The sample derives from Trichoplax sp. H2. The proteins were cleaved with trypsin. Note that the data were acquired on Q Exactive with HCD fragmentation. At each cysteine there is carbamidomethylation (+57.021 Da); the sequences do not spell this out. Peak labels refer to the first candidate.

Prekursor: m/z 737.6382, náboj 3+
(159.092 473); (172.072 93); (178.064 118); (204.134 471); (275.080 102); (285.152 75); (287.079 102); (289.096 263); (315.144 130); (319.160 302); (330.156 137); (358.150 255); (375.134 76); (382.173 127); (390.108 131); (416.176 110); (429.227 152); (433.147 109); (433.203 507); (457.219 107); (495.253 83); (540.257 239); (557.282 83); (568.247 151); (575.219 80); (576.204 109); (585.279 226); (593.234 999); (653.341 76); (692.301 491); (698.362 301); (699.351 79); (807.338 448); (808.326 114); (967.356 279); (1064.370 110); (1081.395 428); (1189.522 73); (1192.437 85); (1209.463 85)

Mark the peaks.
159.092 -> imm. W, 172.072 -> GGG internal, 204.134 -> y(2), 275.080 -> NC internal, 289.096 -> CQ internal, 315.144 -> WQ internal, 319.160 -> y(3), 358.150 -> GGGW internal, 375.134 -> CDV internal, 390.108 -> NCD internal, 416.176 -> y(4)-NH3, 433.147 -> GSCQ internal, 433.203 -> y(4), 457.219 -> b(5), 557.282 -> a(6), 568.247 -> b(6)-NH3, 575.219 -> y(5)-H2O, 576.204 -> y(5)-NH3, 585.279 -> b(6), 593.234 -> y(5), 692.301 -> y(6), 698.362 -> b(7), 967.356 -> y(8), 1064.370 -> y(9)-NH3, 1081.395 -> y(9), 1192.437 -> y(10)-NH3, 1209.463 -> y(10)

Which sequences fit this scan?
VGGGWQLGSCQNCDVCNDGK, probability 0.99